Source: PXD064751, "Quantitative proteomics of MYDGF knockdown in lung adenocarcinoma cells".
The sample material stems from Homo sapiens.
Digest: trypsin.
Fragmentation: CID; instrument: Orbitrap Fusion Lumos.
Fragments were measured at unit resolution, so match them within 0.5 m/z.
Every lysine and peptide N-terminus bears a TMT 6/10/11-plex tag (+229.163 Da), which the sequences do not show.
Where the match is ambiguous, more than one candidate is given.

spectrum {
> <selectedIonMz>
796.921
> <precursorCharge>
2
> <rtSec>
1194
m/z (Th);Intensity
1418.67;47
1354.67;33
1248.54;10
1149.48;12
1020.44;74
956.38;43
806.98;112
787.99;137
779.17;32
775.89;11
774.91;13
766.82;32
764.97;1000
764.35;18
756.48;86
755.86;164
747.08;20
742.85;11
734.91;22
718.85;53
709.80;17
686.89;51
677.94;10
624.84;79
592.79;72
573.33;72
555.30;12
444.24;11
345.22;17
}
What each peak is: 444.24 = y3 | 555.30 = y4-H2O | 573.33 = y4 | 624.84 = y10++ | 787.99 = prec-H2O++ | 1020.44 = b7 | 1149.48 = b8 | 1418.67 = b10
Shortlist: {"DLTQM[+15.9949]ADELRR": 0.99}
Bonds covered: 4 of 10 | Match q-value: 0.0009 | Protein: N-alpha-acetyltransferase 10 (NAA10, P41227) | Protein's organism: Homo sapiens | Measured neutral mass: 1591.827 Da | Residues the ladder does not order: L2-D7, L9-R10